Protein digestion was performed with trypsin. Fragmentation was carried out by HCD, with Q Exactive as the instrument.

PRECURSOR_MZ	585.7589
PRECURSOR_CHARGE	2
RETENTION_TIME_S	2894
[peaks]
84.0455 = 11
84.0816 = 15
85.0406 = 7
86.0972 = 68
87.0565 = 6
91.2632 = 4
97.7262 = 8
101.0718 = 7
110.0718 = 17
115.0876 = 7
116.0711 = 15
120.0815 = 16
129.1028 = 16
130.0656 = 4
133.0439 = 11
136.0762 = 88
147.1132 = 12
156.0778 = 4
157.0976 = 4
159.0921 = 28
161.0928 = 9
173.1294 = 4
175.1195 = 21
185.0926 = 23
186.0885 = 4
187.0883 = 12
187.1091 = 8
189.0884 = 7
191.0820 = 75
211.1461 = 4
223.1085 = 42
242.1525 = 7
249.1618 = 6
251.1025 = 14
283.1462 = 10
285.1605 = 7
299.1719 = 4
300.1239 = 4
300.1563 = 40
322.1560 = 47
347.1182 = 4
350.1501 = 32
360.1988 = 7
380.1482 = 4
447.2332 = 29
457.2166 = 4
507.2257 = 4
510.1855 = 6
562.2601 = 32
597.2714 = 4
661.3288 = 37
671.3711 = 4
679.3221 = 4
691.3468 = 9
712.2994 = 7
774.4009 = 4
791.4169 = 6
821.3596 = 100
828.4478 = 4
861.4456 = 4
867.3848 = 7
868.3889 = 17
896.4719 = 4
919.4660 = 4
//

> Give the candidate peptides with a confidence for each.
YWC[Carbamidomethyl]VDSQGR (prob. 99%)

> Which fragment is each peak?
175.12	y1
360.20	y3
447.23	y4
562.26	y5
661.33	y6
821.36	y7
350.15	b2
510.19	b3
322.16	a2
186.09	int QG
347.12	int WC[Carbamidomethyl]
84.05	imm(Q-17)
101.07	imm(Q)
133.04	imm(C(cam))
136.08	imm(Y)
159.09	imm(W)

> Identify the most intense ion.
Peak at m/z 821.3596, assigned y7: the last 7 residues (CVDSQGR), charge 1+.

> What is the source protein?
Thyroglobulin type-1 domain-containing protein (NEMVEDRAFT_v1g6927, A7TCB6), residues 116 to 124.

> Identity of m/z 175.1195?
What appears at m/z 175.1195 is y1, namely the last residue (R), charge 1+.